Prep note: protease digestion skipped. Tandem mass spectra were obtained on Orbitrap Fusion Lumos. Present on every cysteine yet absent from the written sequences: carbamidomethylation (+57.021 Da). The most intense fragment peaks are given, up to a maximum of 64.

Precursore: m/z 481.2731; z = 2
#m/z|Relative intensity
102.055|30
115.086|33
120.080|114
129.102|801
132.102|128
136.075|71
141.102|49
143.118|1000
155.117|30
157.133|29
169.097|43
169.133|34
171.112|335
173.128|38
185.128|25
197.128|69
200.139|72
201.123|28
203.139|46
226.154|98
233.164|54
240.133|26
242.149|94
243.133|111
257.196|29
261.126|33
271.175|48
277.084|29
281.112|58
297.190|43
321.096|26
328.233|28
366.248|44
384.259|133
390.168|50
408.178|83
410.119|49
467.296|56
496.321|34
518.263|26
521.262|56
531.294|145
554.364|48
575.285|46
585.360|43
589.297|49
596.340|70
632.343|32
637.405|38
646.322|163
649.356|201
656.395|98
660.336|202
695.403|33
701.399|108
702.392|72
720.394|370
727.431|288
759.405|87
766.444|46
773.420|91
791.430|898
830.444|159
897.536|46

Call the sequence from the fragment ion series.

Precursor (2+) at m/z 481.2731: neutral mass 960.532 Da.

Beginning at water plus a proton (19.018), read the y ions from the C-terminus:
y1 132.102: +113.084 = L/I
y3 408.178: +276.076 = possibly E + M(+15.99) (order not shown)
y4 521.262: +113.084 = L/I
y5 649.356: +128.094 = K
y6 720.394: +71.038 = A
y7 791.430: +71.036 = A
Step from the last y ion to MH+: 170.11 = possibly A + V, or G + L/I (order not shown)

Take a proton (1.007) as the start and read the b series from the N-terminus:
b2 171.112: +170.105 = possibly A + V, or G + L/I (order not shown)
b3 242.149: +71.037 = A
b ion 554.364: +312.215 = a mass that would fit R + R
b ion 701.399: +147.035 = M(+15.99)
b ion 830.444: +129.045 = E
The whole peptide (MH+ - H2O) lies 113.08 above the last b ion, matching L/I

What the steps support is (170.105 Da)AAKLM[+15.9949]EL; they leave the rest open. L is written for L/I.

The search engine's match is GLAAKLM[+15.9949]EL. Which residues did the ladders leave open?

170.105 Da is GL, whose residues add up to 170.106.
The peptide's calculated mass is 960.531 Da.

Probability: 99%
Peak labels:
102.055	imm E
132.102	y1
143.118	a2
157.133	int. LA-CO
171.112	b2
185.128	int. LA
200.139	int. AK
242.149	b3
243.133	y2-H2O
261.126	int. LM[+15.9949]
271.175	int. AAK
277.084	int. M[+15.9949]E
384.259	int. LAAK
390.168	y3-H2O
408.178	y3
518.263	int. KLM[+15.9949]E
521.262	y4
554.364	b6
585.360	y5-CH4SO
637.405	b7-CH4SO
649.356	y5
656.395	y6-CH4SO
701.399	b7
720.394	y6
727.431	y7-CH4SO
766.444	b8-CH4SO
773.420	y7-H2O
791.430	y7
830.444	b8